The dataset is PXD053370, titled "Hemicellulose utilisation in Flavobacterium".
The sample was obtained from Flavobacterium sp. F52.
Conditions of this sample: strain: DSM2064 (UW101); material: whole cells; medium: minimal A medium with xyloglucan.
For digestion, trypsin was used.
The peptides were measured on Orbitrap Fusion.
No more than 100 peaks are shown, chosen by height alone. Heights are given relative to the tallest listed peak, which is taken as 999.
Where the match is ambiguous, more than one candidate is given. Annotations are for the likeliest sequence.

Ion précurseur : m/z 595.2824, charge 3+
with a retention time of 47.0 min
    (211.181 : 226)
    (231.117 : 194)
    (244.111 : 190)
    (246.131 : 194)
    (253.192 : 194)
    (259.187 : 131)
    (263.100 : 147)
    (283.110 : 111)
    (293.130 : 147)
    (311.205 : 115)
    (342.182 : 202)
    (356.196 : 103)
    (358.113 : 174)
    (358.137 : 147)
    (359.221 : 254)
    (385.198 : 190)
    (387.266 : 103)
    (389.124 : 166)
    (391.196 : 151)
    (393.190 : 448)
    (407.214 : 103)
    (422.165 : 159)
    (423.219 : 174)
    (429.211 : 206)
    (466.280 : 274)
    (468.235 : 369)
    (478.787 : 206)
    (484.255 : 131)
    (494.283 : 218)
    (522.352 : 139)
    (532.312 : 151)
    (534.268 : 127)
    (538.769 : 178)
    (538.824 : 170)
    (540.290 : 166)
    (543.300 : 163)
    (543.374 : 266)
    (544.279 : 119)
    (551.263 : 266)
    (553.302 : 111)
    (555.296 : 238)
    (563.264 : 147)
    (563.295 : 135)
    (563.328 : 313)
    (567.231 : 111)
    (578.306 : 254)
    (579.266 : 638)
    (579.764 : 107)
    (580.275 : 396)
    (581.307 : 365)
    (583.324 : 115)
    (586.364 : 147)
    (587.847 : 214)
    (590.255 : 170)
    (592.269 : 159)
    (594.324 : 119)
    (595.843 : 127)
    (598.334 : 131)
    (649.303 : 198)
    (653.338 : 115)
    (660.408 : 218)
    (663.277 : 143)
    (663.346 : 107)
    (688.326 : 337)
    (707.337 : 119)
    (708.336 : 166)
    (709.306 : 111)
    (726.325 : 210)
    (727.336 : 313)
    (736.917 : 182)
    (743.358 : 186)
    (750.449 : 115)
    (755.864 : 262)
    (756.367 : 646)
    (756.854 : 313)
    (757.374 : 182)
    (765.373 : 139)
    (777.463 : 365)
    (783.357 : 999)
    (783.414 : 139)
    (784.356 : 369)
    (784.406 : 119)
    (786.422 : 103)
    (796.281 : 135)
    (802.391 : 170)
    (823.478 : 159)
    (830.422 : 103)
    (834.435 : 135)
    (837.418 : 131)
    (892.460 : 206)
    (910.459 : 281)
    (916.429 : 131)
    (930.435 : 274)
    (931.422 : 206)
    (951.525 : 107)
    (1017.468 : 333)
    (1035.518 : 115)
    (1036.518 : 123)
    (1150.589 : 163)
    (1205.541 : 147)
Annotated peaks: [(246.131, "a3"), (393.190, "y3"), (484.255, "PLWS internal"), (534.268, "LWSF internal"), (563.295, "b6-H2O"), (579.266, "y4"), (580.275, "y4 isotope"), (581.307, "b6"), (707.337, "y11 2+"), (708.336, "y5-H2O"), (709.306, "y5-NH3"), (726.325, "y5"), (755.864, "y12 2+"), (783.357, "y6"), (784.356, "y6 isotope"), (930.435, "y7"), (1017.468, "y8")]
Best match: AAMPPLWSFGFWMSR - very strong, 99%
Molecular formula: C86H118N20O18S2
Theoretical neutral mass: 1782.8374 Da
Mass error: -6.8 ppm
Bond coverage: 9 of 14
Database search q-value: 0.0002
Observed mass: 1782.825 Da
Order not fixed by the main ion series: A1-M3, P5-L6, M13-R15